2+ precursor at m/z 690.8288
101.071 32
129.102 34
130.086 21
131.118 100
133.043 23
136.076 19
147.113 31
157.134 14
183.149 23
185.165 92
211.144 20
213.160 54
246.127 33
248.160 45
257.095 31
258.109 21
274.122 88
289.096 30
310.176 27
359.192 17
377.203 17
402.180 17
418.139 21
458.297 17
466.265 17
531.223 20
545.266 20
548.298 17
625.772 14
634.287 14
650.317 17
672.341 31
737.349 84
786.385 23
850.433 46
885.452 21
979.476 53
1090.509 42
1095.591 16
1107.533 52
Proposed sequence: LC(cam)QEISC(cam)LETK
Confidence in the match: confident
PTMs: carbamidomethylation on C2 and carbamidomethylation on C7; Formula: C56H97N15O21S2; Monoisotopic mass: 1379.6425 Da; Explained intensity: 60%; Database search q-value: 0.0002; Organism: Porites lobata; Measured neutral mass: 1379.643 Da; Order not fixed by the main ion series: C7-L8
Fragment ions:
101.071 32 immonium Q
129.102 34 y1-H2O
130.086 21 y1-NH3
131.118 100 unassigned
133.043 23 immonium C(cam)
136.076 19 unassigned
147.113 31 y1
157.134 14 unassigned
183.149 23 unassigned
185.165 92 unassigned
211.144 20 unassigned
213.160 54 unassigned
246.127 33 a2
248.160 45 y2
257.095 31 unassigned
258.109 21 int(QE)
274.122 88 b2
289.096 30 int(C(cam)Q)
310.176 27 unassigned
359.192 17 y3-H2O
377.203 17 y3
402.180 17 b3
418.139 21 int(C(cam)QE)
458.297 17 unassigned
466.265 17 unassigned
531.223 20 b4
545.266 20 y9-H2O(2+)
548.298 17 unassigned
625.772 14 y10-NH3(2+)
634.287 14 y10(2+)
650.317 17 y5
672.341 31 unassigned
737.349 84 y6
786.385 23 unassigned
850.433 46 y7
885.452 21 unassigned
979.476 53 y8
1090.509 42 y9-NH3
1095.591 16 unassigned
1107.533 52 y9

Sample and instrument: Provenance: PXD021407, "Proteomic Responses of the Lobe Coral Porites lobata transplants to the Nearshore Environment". The material is from Porites lobata. Conditions of this sample: material: coral fragment; extract: host S9 post-mitochondrial protein fraction, tryptic digest. Digestion enzyme: trypsin. Fragmentation by HCD; spectra measured on Q Exactive.